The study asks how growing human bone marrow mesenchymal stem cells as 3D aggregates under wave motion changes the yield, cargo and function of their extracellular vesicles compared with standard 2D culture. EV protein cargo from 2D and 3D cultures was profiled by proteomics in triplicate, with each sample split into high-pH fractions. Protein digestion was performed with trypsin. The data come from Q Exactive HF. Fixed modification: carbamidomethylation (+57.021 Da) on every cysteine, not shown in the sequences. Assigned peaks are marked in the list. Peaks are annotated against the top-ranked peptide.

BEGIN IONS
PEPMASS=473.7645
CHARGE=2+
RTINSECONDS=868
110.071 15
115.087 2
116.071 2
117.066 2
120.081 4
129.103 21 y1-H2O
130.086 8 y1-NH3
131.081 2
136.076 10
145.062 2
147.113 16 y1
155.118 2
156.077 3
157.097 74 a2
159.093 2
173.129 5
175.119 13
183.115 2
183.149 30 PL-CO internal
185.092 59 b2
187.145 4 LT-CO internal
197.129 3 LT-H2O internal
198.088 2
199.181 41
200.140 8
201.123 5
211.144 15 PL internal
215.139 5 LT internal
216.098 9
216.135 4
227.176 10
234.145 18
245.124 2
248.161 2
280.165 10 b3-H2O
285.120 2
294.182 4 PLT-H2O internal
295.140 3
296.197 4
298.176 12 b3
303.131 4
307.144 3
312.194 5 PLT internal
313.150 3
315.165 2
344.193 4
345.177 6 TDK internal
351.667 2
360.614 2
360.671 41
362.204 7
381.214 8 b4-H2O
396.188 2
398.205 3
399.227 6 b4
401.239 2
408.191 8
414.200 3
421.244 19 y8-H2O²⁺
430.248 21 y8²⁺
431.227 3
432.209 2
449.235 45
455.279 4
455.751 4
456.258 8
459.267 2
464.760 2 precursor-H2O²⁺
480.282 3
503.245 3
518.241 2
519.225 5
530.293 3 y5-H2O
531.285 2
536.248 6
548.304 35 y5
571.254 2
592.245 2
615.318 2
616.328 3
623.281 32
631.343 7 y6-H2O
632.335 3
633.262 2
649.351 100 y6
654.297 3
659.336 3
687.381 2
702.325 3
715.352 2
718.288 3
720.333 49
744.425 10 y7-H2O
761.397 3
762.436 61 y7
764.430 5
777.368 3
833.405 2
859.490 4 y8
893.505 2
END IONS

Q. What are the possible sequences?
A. SPLTGTDKK
P(correct): 99%

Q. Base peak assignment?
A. You are looking at y6 at m/z 649.351, which corresponds to the last 6 residues (TGTDKK), charge 1+.

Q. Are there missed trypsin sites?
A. 1 found, after K8.

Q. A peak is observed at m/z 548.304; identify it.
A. The peak at m/z 548.304 comes from y5, that is, the last 5 residues (GTDKK), charge 1+.